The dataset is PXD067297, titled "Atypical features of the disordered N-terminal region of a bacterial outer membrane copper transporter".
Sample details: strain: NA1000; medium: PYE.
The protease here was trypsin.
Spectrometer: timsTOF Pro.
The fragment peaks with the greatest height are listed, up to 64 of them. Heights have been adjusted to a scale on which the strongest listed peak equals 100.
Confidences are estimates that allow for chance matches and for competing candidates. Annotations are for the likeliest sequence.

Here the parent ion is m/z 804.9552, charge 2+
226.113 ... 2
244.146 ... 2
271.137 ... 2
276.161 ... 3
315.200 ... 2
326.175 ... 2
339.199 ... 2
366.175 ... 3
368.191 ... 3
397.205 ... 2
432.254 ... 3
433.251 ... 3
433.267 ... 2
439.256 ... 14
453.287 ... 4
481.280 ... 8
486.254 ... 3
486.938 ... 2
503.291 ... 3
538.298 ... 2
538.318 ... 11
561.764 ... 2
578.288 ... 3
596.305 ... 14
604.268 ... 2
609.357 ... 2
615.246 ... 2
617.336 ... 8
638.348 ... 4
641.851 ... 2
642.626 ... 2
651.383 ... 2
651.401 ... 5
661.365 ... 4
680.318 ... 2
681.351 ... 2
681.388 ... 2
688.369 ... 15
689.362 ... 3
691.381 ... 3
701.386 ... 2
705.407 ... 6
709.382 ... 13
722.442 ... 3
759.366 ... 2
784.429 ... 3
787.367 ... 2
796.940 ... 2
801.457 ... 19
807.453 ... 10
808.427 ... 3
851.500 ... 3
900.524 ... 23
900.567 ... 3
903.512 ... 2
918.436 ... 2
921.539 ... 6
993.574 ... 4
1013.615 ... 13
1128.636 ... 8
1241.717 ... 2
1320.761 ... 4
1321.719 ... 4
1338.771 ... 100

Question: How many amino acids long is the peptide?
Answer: 17 amino acid residues.

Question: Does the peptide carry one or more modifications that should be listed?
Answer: Modifications to report: none.

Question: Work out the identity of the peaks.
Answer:
mz,ion
276.161,y2
432.254,y4
503.291,y5
617.336,y6
688.369,y7
801.457,y8
900.524,y9
1013.615,y10
1128.636,y11
1241.717,y12
1338.771,y13
705.407,y14^2+
271.137,b4
368.191,b5
481.280,b6
596.305,b7
709.382,b8
921.539,b10
784.429,y8-17
1320.761,y13-18
661.365,y13-17^2+
578.288,b7-18
691.381,b8-18
681.388,a8
339.199,internal GAPL
397.205,internal APLD
439.256,internal PLDI
538.318,internal PLDIV
651.401,internal PLDIVI

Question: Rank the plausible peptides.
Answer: AAGAPLDIVIANAGVTR (confidence 0.99)

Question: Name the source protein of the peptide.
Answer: 3-oxoacyl-[acyl-carrier-protein] reductase (CCNA_01747, A0A0H3C8Q3), residues 77 to 93.

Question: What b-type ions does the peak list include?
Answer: b4, b5, b6, b7, b8 and b10.

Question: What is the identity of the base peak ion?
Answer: m/z 1338.771 is assigned as y13, that is, the last 13 residues (PLDIVIANAGVTR), charge 1+.